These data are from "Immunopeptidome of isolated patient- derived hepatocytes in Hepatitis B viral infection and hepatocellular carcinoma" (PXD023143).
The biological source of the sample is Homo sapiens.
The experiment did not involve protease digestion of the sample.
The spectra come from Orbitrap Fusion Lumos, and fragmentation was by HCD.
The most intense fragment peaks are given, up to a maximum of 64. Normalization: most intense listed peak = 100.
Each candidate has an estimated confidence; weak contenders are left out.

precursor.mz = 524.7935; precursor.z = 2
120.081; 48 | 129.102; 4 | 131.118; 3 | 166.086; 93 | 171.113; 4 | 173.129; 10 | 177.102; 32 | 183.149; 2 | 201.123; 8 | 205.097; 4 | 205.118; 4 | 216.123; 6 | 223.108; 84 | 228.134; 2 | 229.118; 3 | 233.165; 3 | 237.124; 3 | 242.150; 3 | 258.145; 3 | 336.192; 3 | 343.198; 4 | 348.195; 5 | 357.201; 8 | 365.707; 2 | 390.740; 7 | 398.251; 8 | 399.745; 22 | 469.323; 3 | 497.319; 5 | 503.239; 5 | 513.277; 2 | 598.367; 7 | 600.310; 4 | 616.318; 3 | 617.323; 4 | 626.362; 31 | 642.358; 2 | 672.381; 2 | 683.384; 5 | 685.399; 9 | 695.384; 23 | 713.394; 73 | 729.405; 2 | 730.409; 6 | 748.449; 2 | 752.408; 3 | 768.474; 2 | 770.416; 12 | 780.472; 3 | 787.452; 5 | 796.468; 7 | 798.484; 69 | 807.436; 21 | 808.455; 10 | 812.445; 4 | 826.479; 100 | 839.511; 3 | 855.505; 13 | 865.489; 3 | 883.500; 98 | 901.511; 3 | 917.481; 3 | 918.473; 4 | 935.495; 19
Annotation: imm(F) at 120.081, y1+ at 166.086, LG internal at 171.113, SL-CO internal at 173.129, SL internal at 201.123, y2-H2O+ at 205.097, y2+ at 223.108, VE internal at 229.118, b2+ at 242.150, SLG internal at 258.145, y3+ at 336.192, b6-H2O++ at 348.195, b6++ at 357.201, b3+ at 398.251, a4+ at 469.323, b4+ at 497.319, QRVE internal at 513.277, a5+ at 598.367, b5+ at 626.362, a6+ at 685.399, b6-H2O+ at 695.384, b6+ at 713.394, a7+ at 798.484, y7+ at 807.436, b7+ at 826.479, a8+ at 855.505, b8-H2O+ at 865.489, b8+ at 883.500, y8-H2O+ at 917.481, y8-NH3+ at 918.473, y8+ at 935.495
Best hit: IQRVESLGF (confidence 0.99)
PTMs: none
Elemental formula: C47H77N13O14
Precursor mass error: +1.1 ppm
Cleavages seen: 8 of 8
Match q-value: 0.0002
Source protein: 2-Hydroxyacid oxidase 2 (HAO2, Q9NYQ3)
Residues: 142-150
Species: Homo sapiens
Precursor neutral mass: 1047.572 Da
Residues whose order the peaks leave open: none